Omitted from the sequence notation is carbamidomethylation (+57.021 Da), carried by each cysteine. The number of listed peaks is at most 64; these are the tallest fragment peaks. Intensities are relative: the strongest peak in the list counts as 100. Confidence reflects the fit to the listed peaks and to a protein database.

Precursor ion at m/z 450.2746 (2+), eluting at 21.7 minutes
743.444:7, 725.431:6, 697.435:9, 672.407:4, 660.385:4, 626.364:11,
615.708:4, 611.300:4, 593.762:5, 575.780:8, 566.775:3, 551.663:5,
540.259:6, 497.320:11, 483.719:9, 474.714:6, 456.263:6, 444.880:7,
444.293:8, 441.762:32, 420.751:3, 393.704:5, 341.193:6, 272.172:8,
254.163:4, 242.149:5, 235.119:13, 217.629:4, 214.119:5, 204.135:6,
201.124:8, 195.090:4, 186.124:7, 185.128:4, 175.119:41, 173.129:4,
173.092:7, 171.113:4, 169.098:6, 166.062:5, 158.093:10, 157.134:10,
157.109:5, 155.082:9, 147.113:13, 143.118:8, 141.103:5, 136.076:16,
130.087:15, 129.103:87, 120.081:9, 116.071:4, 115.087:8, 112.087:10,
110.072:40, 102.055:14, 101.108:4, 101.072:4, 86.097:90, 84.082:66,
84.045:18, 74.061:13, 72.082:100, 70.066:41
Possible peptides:
1. RAVELGVR, probability 99%
PTMs: none | Elemental formula: C38H70N14O11 | Error: -0.2 ppm | Backbone bonds with an ion: 5 of 7 | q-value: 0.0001 | Precursor neutral mass: 898.535 Da | Order taken from the database: V3-E4, L5-G6
Labelled peaks: immonium V (72.082); immonium E-H2O (84.045); immonium L/I (86.097); immonium E (102.055); immonium R-NH3 (112.087); y1-H2O (157.109); y1-NH3 (158.093); y1 (175.119); precursor-NH3^2 (441.762); y4 (444.293); b6 (626.364); y6 (672.407); a7 (697.435); b7 (725.431); y7 (743.444)

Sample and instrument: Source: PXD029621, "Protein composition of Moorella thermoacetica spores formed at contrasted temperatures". Taxon: Moorella thermoacetica ATCC 39073. Sample details: strain: ATCC 39073; material: spores; treatment: sporulation at 55 °C; medium: meat liver agar; extract: total spore protein extract. Digestion enzyme: trypsin. Fragmentation: HCD; instrument: Exactive Plus.